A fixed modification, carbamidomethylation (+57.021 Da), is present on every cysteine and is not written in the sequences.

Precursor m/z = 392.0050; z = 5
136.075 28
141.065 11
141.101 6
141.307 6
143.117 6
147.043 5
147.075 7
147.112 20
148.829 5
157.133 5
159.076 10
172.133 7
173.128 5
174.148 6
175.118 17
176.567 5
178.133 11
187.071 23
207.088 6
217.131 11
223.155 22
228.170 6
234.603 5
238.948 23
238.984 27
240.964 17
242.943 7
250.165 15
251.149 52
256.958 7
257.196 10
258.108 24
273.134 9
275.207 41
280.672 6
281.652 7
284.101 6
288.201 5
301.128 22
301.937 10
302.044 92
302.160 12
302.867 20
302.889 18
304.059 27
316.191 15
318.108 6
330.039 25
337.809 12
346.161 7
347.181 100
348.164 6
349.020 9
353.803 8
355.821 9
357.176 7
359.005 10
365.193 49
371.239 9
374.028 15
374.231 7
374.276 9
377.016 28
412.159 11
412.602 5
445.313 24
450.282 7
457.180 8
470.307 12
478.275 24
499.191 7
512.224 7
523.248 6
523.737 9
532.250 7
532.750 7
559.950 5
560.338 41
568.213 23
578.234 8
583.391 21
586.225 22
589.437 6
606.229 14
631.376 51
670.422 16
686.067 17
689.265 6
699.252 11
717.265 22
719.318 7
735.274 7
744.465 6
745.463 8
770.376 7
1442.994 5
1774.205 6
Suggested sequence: HLNLEYHSSMIADAVKK, 99%
Elemental formula: C86H138N24O26S | Precursor error: -2.5 ppm | Explained intensity: 38% | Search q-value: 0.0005 | Protein's organism: Mus musculus | Precursor neutral mass: 1954.989 Da | Stretches of unproven order: H1-L2, E5-Y6, H7-M10
Ion assignments:
- 136.075: imm. Y
- 147.112: y1
- 223.155: a2
- 251.149: b2
- 257.196: y2-H2O
- 258.108: internal ADA
- 275.207: y2
- 280.672: y5²⁺
- 316.191: y6²⁺
- 347.181: b3-H2O
- 348.164: b3-NH3
- 357.176: internal NLE
- 365.193: b3
- 374.276: y3
- 445.313: y4
- 450.282: a4
- 478.275: b4
- 532.250: b9-H2O²⁺
- 532.750: b9-H2O²⁺ M+1
- 560.338: y5
- 631.376: y6
- 744.465: y7
- 770.376: b6

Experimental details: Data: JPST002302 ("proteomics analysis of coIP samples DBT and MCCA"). The sample material stems from Mus musculus. The proteins had been digested by trypsin. Mass spectrometer: Q Exactive. Fragmentation method: HCD.